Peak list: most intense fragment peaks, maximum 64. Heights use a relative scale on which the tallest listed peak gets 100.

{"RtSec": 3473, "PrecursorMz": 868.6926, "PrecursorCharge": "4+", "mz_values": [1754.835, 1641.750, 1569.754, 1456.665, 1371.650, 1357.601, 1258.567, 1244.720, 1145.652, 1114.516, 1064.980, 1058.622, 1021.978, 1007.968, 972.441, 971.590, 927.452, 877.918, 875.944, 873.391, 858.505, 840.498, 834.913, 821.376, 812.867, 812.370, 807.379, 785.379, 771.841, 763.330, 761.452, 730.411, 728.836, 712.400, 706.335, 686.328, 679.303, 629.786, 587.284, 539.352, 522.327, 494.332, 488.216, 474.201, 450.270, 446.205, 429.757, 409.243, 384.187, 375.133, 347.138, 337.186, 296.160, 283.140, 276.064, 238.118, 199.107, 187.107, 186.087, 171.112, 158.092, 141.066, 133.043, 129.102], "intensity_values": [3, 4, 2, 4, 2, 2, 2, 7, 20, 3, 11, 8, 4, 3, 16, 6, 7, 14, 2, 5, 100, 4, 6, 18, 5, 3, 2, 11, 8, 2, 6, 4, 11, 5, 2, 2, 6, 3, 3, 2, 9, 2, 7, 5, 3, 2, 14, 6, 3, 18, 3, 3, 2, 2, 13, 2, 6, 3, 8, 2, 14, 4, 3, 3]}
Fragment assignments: 337.186 [y2], 450.270 [y3], 761.452 [y6], 858.505 [y7], 429.757 [y7++], 971.590 [y8], 1058.622 [y9], 1145.652 [y10], 1244.720 [y11], 186.087 [b2], 283.140 [b3], 384.187 [b4], 771.841 [b14++], 1641.750 [b15], 821.376 [b15++], 1754.835 [b16], 877.918 [b16++], 927.452 [b17++], 1064.980 [b19++], 1114.516 [b20++], 129.102 [y1-H2O], 840.498 [y7-H2O], 763.330 [b14-NH3++], 812.370 [b15-H2O++], 812.867 [b15-NH3++], 158.092 [a2], 171.112 [AV internal], 187.107 [VS internal], 199.107 [PT internal], 276.064 [C(cam)D internal], 296.160 [PTP internal], 375.133 [VC(cam)D internal], 409.243 [LPPT internal], 474.201 [VC(cam)DV internal], 488.216 [IVC(cam)D internal], 522.327 [PPTII internal], 712.400 [PPTIIW(kyn) internal], 133.043 [immonium C(cam)]
Plausible peptides:
- NAPTPQEFREGEDAVIVC(cam)DVVSSLPPTIIW(kyn)K, 0.90
Mods: carbamidomethylation on C18 and oxidation to kynurenine on W30
Formula: C154H243N39O50S
Calculated mass: 3470.7392 Da
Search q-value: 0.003
Protein match: Neural cell adhesion molecule 1 (NCAM1, P13591)
Species: Homo sapiens
Order taken from the database: N1-A2, P5-A14, C18-D19, P26-I28, W30-K31

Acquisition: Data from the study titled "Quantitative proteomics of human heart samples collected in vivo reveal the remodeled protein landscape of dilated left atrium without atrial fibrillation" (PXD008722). The sample was sourced from Homo sapiens. Conditions of this sample: material: right atrium biopsy; clinical group: mitral valve regurgitation; fraction: 3. Peptides were produced with trypsin as the protease. Instrument = Q Exactive; fragmentation = HCD.